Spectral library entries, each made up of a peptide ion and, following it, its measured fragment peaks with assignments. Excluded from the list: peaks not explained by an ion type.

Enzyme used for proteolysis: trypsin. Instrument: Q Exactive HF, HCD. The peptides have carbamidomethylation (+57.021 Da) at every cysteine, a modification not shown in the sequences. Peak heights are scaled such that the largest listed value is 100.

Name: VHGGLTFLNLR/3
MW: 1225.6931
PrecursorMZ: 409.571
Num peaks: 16
110.07 31 Imm-H
120.08 100 Imm-F
157.11 12 y1-H2O
158.09 18 y1-NH3
175.12 41 y1
197.13 28 int. LT-H2O
215.14 28 int. LT
228.13 9 int. LN
237.13 21 b2
288.20 16 y2
402.24 62 y3
464.26 21 b5
515.33 44 y4
547.30 14 b6-H2O
662.40 20 y5
712.37 13 b7
Assignment confidence: 0.99

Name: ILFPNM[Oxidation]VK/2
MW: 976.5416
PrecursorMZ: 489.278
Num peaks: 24
120.08 53 Imm-F
129.10 4 y1-H2O
147.11 4 y1
199.18 100 a2
212.10 5 int. PN
227.17 48 b2
246.18 3 y2
262.08 2 int. NM[Oxidation]
302.66 20 y5++
329.22 5 y3-CH4SO
359.14 15 int. PNM[Oxidation]
376.19 9 y6++
393.21 8 y3
443.26 5 y4-CH4SO
458.20 11 int. PNM[Oxidation]V
506.20 5 int. FPNM[Oxidation]
507.26 12 y4
540.31 42 y5-CH4SO
587.28 3 y5-NH3
604.31 71 y5
687.38 42 y6-CH4SO
751.38 43 y6
800.46 7 y7-CH4SO
864.46 7 y7
Assignment confidence: 0.99

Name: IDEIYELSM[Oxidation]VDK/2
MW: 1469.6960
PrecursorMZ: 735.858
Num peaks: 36
102.05 7 Imm-E
129.10 10 y1-H2O
130.09 9 y1-NH3
136.07 18 Imm-Y
147.11 12 y1
201.12 28 a2
215.14 12 int. EI-CO
229.12 81 b2
243.13 6 int. EI
245.08 28 int. DE
262.14 11 y2
293.11 11 int. YE
330.16 12 a3
340.15 7 b3-H2O
358.16 100 b3
361.20 7 y3
406.19 7 int. EIY
443.25 7 a4
471.24 5 b4
508.24 9 y4
531.27 10 y5-CH4SO
595.27 23 y5
644.36 13 y6-CH4SO
708.36 23 y6
773.40 14 y7-CH4SO
837.40 23 y7
936.46 43 y8-CH4SO
1000.46 53 y8
1049.54 7 y9-CH4SO
1113.55 12 y9
1178.58 6 y10-CH4SO
1242.58 5 y10
1243.58 6 y10 M+1
1293.61 7 y11-CH4SO
1357.60 6 y11
1358.62 7 y11 M+1
Assignment confidence: 0.99